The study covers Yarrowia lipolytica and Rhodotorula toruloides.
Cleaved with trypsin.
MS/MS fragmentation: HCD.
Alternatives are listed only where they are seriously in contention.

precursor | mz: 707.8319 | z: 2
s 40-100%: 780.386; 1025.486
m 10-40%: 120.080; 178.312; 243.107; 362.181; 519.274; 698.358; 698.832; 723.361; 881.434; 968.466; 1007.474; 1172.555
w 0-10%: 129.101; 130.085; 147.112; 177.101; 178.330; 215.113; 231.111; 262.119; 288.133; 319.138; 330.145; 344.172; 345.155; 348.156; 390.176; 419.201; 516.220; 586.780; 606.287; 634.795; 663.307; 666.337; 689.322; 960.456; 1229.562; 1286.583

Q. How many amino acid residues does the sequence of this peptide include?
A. The peptide is 16 residues long.

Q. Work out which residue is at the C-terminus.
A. Lysine [K].

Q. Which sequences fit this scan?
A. GAGGFGSTGGFGVSEK (prob. 99%)

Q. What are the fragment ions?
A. 1025.486 [y11], 780.386 [y8], 881.434 [y9], 968.466 [y10], 362.181 [a5], 1172.555 [y12], 698.832 [prec-H2O++], 120.080 [Imm-F], 519.274 [y5], 243.107 [b4], 723.361 [y7], 1007.474 [y11-H2O], 390.176 [b5], 319.138 [int GGFG], 215.113 [a4], 1286.583 [y14], 516.220 [b7-H2O], 147.112 [y1], 634.795 [y14-H2O++], 666.337 [y6], 586.780 [y12++], 129.101 [y1-H2O], 262.119 [int GGF], 130.085 [y1-NH3], 606.287 [y13-H2O++], 1229.562 [y13]

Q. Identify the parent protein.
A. Deoxyuridine 5'-triphosphate nucleotidohydrolase (FGENESH: predicted gene_1.30, A0A0K3C3K0, Rhodotorula toruloides), residues 225 to 240; the same sequence is also encoded elsewhere (other genes: 2).

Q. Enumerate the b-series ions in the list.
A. b4 and b5.

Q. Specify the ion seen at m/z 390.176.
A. The peak at m/z 390.176 is b5: the first 5 residues (GAGGF), charge 1+.

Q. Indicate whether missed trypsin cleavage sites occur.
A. It has none.